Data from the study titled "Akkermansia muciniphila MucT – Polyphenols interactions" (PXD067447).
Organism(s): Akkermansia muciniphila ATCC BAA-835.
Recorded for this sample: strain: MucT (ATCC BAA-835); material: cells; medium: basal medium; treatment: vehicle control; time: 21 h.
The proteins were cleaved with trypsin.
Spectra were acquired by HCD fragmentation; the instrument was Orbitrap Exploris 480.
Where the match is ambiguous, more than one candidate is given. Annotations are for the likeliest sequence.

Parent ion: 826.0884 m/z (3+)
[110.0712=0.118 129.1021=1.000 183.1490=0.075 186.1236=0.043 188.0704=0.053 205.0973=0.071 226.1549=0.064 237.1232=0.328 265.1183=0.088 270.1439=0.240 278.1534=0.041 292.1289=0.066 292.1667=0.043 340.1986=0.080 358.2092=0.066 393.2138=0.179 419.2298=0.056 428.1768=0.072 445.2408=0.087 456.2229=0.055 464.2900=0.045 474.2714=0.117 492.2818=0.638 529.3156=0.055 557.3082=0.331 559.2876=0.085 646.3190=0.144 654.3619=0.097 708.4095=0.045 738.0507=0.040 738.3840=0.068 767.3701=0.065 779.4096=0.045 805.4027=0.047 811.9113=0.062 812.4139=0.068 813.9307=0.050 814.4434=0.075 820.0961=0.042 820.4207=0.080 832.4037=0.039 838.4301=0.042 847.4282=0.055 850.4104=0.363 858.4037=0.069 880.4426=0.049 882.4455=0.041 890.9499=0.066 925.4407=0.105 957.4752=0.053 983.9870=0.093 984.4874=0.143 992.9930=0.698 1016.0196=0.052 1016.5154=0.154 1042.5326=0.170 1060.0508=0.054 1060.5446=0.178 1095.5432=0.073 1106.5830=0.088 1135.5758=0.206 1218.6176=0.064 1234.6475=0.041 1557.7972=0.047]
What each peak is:
205.0973: y1
292.1289: y2
850.4104: y7
1060.5446: y9
1218.6176: y11
1557.7972: y15
779.4096: y15++
992.9930: y19++
1042.5326: y20++
1106.5830: y21++
738.0507: y21+++
265.1183: b2
393.2138: b3
492.2818: b4
1016.5154: b9
813.9307: b16++
983.9870: y19-H2O++
984.4874: y19-NH3++
474.2714: b4-H2O
237.1232: a2
464.2900: a4
820.0961: prec-H2O+++
820.4207: prec-NH3+++
186.1236: int(GK)
226.1549: int(PK)
292.1667: int(YK)
340.1986: int(PGGK)
428.1768: int(PENS)
559.2876: int(PKFDA)
646.3190: int(PKFDAS)
738.3840: y21+++ isotope
Ranked matches:
* TYKVPENSPGGKGTPIPKFDASW, near certain, 99%
PTMs: none; Formula: C114H170N28O34; Precursor mass error: -0.0 ppm; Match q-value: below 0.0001; From protein: Sulfatase (Amuc_1074, B2UR15); Residues: 530-552; Species: Akkermansia muciniphila; Order not shown by the fragments: T1-Y2, P5-S8, G10-K12, G13-T14, P15-I16, P17-A21